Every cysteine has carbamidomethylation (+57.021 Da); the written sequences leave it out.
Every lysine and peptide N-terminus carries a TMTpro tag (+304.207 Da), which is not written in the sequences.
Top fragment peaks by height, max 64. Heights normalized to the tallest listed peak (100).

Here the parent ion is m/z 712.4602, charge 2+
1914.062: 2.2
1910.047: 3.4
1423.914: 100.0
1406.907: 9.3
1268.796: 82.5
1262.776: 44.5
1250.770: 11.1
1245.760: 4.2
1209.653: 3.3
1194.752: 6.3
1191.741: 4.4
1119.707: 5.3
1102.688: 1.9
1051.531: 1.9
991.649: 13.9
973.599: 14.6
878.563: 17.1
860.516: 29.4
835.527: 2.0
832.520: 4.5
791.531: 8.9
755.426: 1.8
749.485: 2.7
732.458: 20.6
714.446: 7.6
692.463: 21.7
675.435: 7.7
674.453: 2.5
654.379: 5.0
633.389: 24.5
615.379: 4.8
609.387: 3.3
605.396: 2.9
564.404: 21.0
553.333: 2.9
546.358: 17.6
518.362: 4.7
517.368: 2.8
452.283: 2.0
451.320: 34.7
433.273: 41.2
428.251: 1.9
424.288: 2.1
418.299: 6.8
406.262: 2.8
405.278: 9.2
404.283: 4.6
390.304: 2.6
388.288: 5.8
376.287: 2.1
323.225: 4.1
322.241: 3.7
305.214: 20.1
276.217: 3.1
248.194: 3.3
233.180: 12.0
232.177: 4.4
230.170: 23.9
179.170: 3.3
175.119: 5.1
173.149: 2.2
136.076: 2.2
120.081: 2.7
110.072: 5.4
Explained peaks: 451.320 y1 +K | 564.404 y2 +L | 692.463 y3 +Q | 791.531 y4 +V | 878.563 y5 +S | 991.649 y6 +L | 433.273 b1 +Q | 546.358 b2 +L | 633.389 b3 +S | 732.458 b4 +V | 860.516 b5 +Q | 973.599 b6 +L | 674.453 y3-H2O | 675.435 y3-NH3 | 615.379 b3-H2O | 714.446 b4-H2O | 405.278 a1 | 518.362 a2 | 605.396 a3 | 832.520 a5 | 1423.914 precursor | 428.251 internal LSVQ | 305.214 tag ion
Peptide candidates:
1) QLSVQLK (near certain)
Chemical formula: C52[13C]14H116N12[15N]4O17; Precursor error: +0.2 ppm; Intensity explained: 59%; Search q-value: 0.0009; Organism: Python bivittatus; Order taken from the database: none

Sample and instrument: The sample was taken from Python bivittatus. Sample conditions: material: heart ventricle tissue; mixed: pooled feeding timepoints (TMT multiplex). Enzyme used for proteolysis: trypsin. Spectra were acquired on Q Exactive HF-X. Multiply charged fragments may be listed at their singly charged m/z, since the data were charge-deconvoluted.